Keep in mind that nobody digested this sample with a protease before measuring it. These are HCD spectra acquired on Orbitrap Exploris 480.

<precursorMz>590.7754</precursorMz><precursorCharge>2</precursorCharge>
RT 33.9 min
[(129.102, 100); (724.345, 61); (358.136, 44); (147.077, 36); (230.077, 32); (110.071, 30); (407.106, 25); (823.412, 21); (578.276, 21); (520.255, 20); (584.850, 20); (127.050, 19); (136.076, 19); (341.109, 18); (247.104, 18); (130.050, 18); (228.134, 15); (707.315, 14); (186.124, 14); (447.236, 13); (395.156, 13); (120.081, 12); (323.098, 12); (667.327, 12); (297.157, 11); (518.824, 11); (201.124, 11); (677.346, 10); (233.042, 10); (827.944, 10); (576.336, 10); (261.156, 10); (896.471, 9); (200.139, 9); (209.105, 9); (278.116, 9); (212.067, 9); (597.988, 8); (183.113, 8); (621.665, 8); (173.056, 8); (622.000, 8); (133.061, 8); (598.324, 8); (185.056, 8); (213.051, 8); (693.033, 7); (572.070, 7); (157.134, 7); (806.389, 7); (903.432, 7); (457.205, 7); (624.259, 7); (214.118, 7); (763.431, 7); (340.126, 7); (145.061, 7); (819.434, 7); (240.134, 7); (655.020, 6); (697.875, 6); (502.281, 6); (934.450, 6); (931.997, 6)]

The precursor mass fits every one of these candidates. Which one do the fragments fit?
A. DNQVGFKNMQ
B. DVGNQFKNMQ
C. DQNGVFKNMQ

Selected: A, DNQVGFKNMQ.

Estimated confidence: very high, 99%
Labelled peaks: {"y1": 147.08, "y2": 278.12, "y4": 520.26, "y5": 667.33, "y6": 724.35, "y7": 823.41, "b2": 230.08, "b3": 358.14, "b4": 457.21, "b8": 903.43, "y1-NH3": 130.05, "y6-NH3": 707.32, "y7-NH3": 806.39, "y8-NH3": 934.45, "b2-H2O": 212.07, "b2-NH3": 213.05, "b3-H2O": 340.13, "b3-NH3": 341.11, "internal-GFKN": 447.24, "immonium F": 120.08}